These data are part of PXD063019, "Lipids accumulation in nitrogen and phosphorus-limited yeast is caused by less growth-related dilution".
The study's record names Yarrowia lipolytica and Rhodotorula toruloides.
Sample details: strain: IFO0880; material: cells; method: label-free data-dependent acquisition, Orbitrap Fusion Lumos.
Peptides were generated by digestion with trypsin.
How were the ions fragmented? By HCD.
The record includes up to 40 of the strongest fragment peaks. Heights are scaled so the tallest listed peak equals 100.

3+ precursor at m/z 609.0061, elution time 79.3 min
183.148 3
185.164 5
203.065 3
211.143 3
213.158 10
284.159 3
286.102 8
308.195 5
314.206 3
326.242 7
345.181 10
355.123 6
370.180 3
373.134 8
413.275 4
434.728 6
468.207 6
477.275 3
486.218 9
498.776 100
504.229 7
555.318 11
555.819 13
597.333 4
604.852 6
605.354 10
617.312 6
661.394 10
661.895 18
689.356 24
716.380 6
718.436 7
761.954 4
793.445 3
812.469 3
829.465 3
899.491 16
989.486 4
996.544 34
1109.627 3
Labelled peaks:
477.275: y(4)
689.356: y(6) +PD
345.181: y(6)++
899.491: y(8) +PL
996.544: y(9) +P
498.776: y(9)++
1109.627: y(10) +L
555.318: y(10)++
604.852: y(11)++ +V
661.394: y(12)++ +I
203.065: b(2) +N(+0.98)S
504.229: b(5) +TSL
617.312: b(6) +I
716.380: b(7) +V
829.465: b(8) +L
286.102: b(3)-H2O
373.134: b(4)-H2O
486.218: b(5)-H2O
183.148: internal LP-CO
185.164: internal IV-CO
211.143: internal LP
213.158: internal IV
308.195: internal LPP
314.206: internal SLI
326.242: internal LIV
413.275: internal SLIV
555.819: y(10)++ isotope
Candidates:
1) N(+0.98)STSLIVLPPLPDSSRK (0.95)
Modified residues: deamidation on N1
Monoisotopic mass: 1823.9993 Da
Precursor mass error: -1.5 ppm
Explained intensity: 81%
Backbone bonds with an ion: 8 of 16
Observed mass: 1823.996 Da